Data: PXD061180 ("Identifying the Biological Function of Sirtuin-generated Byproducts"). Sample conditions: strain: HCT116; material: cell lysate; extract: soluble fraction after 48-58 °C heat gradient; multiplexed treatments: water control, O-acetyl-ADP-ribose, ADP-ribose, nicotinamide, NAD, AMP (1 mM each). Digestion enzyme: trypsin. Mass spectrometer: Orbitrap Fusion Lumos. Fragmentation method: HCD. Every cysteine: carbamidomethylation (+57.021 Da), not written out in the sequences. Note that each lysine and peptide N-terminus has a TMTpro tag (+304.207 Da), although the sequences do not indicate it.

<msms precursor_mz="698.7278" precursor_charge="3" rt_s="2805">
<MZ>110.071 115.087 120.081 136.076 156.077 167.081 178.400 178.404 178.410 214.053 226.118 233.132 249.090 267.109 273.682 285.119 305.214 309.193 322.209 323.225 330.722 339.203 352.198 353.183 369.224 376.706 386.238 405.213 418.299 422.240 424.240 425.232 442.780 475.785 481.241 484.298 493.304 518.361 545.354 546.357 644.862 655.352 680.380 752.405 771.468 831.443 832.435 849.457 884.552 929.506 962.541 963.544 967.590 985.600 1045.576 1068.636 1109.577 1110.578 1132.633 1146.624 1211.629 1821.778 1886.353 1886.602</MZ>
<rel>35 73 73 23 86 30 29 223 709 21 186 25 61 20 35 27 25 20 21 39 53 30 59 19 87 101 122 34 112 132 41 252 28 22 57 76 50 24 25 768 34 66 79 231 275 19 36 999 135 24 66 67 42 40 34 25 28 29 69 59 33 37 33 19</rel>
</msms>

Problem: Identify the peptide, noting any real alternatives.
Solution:
1. LQPQITM[+15.9949]IPPSAQPPR, probability 99%

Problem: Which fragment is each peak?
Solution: y8 849.457; b2 546.357; b4 771.468; y8++ 425.232; y7 752.405; internal QP 226.118; b5 884.552; b1 418.299; y7++ 376.706; y3 369.224; b7 1132.633; y9 isotope 963.544; y9 962.541; y6 655.352; internal TM[+15.9949] 249.090; y11-CH4SO 1146.624; y3-NH3 352.198; internal PPSAQ 481.241; b6-H2O 967.590; b6 985.600; y8-NH3 832.435; y10-CH4SO 1045.576; internal PQI 339.203; y10 isotope 1110.578; y10 1109.577; whole tag 305.214; b7-CH4SO 1068.636; a2 518.361; y8-H2O 831.443; internal PPSA 353.183

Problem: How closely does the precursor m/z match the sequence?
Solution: theoretical_mz=698.7282; error=-0.6 ppm.

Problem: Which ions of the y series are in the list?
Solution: y3, y6, y7, y8, y9 and y10.